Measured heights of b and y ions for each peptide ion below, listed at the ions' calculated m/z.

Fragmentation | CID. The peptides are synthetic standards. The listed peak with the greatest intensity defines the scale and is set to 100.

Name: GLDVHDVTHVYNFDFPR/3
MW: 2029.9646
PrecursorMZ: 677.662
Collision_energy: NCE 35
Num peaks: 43
261.637 1 b5^2
267.637 1 y4^2
272.172 5 y2
286.140 17 b3
341.171 1 y5^2
368.685 1 b7^2
385.208 5 b4
419.209 62 b8^2
419.240 62 y3
479.725 3 y7^2
487.738 72 b9^2
522.267 13 b5
529.259 5 y8^2
534.267 16 y4
537.272 47 b10^2
597.788 13 y9^2
618.804 17 b11^2
637.294 13 b6
648.312 7 y10^2
681.336 3 y5
697.846 14 y11^2
736.362 7 b7
749.360 11 b13^2
755.360 41 y12^2
795.378 49 y6
806.873 70 b14^2
823.889 100 y13^2
837.410 14 b8
873.423 21 y14^2
880.407 6 b15^2
928.934 1 b16^2
930.937 48 y15^2
958.442 96 y7
974.469 15 b9
987.479 1 y16^2
1057.510 22 y8
1073.537 6 b10
1194.569 2 y9
1236.601 2 b11
1295.617 2 y10
1350.644 1 b12
1394.685 1 y11
1509.712 1 y12

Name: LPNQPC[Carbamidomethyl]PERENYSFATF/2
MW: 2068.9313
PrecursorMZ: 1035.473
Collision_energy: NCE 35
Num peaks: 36
325.187 2 b3
338.171 2 y3
453.246 27 b4
485.239 4 y4
550.298 2 b5
567.764 3 y9^2
572.271 5 y5
632.286 1 y10^2
668.309 4 b11^2
710.329 16 b6
749.841 11 b12^2
760.827 2 y12^2
793.357 18 b13^2
807.382 2 b7
809.354 11 y13^2
849.378 19 y7
866.891 65 b14^2
873.383 8 y14^2
930.404 15 y15^2
936.424 34 b8
952.933 44 b16^2
1092.526 13 b9
1134.521 22 y9
1221.568 23 b10
1263.564 7 y10
1335.611 28 b11
1360.617 43 y11
1498.674 61 b12
1520.647 7 y12
1585.706 24 b13
1617.700 100 y13
1732.775 12 b14
1745.759 5 y14
1803.812 8 b15
1859.802 7 y15
1904.860 1 b16

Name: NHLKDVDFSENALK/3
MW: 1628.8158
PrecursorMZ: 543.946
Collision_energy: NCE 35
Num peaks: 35
166.121 3 y3^2
183.100 2 b3^2
247.148 1 b4^2
252.109 12 b2
260.197 16 y2
287.663 4 y5^2
331.179 11 y6^2
331.234 11 y3
354.195 8 b6^2
365.193 11 b3
404.714 20 y7^2
411.709 35 b7^2
445.277 17 y4
462.227 9 y8^2
485.243 31 b8^2
493.288 6 b4
511.761 11 y9^2
528.759 23 b9^2
569.275 4 y10^2
574.320 18 y5
593.280 11 b10^2
608.315 6 b5
633.322 9 y11^2
661.352 49 y6
685.820 26 b12^2
689.864 100 y12^2
707.383 35 b6
742.362 21 b13^2
758.394 36 y13^2
808.420 39 y7
822.410 10 b7
923.447 14 y8
969.479 2 b8
1022.515 1 y9
1137.542 1 y10

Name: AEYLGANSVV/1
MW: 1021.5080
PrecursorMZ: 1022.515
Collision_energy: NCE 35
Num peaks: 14
304.187 1 y3
364.150 3 b3
418.230 1 y4
477.234 2 b4
489.267 2 y5
534.256 4 b5
546.288 5 y6
605.293 15 b6
659.372 13 y7
719.336 15 b7
806.368 30 b8
822.436 16 y8
905.436 100 b9
951.478 1 y9

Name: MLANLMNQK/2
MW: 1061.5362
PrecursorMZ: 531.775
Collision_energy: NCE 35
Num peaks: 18
245.132 23 b2
275.171 4 y2
316.169 13 b3
317.173 4 y5^2
374.195 2 y6^2
389.214 33 y3
409.713 6 y7^2
430.212 9 b4
466.255 10 y8^2
520.255 53 y4
543.296 11 b5
633.339 17 y5
674.336 13 b6
747.382 30 y6
788.379 5 b7
818.419 100 y7
916.438 16 b8
931.503 11 y8

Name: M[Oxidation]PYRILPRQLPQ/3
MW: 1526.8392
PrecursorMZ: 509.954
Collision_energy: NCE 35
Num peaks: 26
147.076 1 y1
244.129 27 y2
245.095 4 b2
282.634 3 b4^2
339.176 16 b5^2
357.213 1 y3
369.716 8 y6^2
395.718 43 b6^2
408.159 1 b3
426.259 1 y7^2
444.244 1 b7^2
482.801 4 y8^2
485.272 1 y4
522.295 1 b8^2
560.851 1 y9^2
564.260 1 b4
586.324 4 b9^2
641.373 1 y5
642.866 100 b10^2
677.344 9 b5
690.909 12 y11^2
738.426 44 y6
790.428 4 b6
851.510 1 y7
887.481 1 b7
964.594 1 y8

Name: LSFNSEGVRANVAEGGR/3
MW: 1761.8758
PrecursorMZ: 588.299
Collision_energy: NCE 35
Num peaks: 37
175.119 2 y1
201.123 7 b2
232.140 1 y2
245.124 2 y5^2
289.162 3 y3
348.192 2 b3
387.199 1 y8^2
418.204 8 y4
462.235 8 b4
465.249 16 y9^2
489.242 15 y5
495.754 5 b9^2
514.783 8 y10^2
531.272 6 b10^2
543.294 34 y11^2
549.267 6 b5
588.294 1 b11^2
588.310 1 y6
607.815 24 y12^2
637.828 7 b12^2
651.331 51 y13^2
673.347 2 b13^2
678.309 2 b6
702.353 3 y7
708.353 41 y14^2
735.331 2 b7
766.379 2 b15^2
773.390 19 y8
781.887 100 y15^2
825.403 39 y16^2
834.399 2 b8
929.491 1 y9
990.500 2 b9
1028.560 1 y10
1061.537 1 b10
1175.580 1 b11
1274.649 1 b12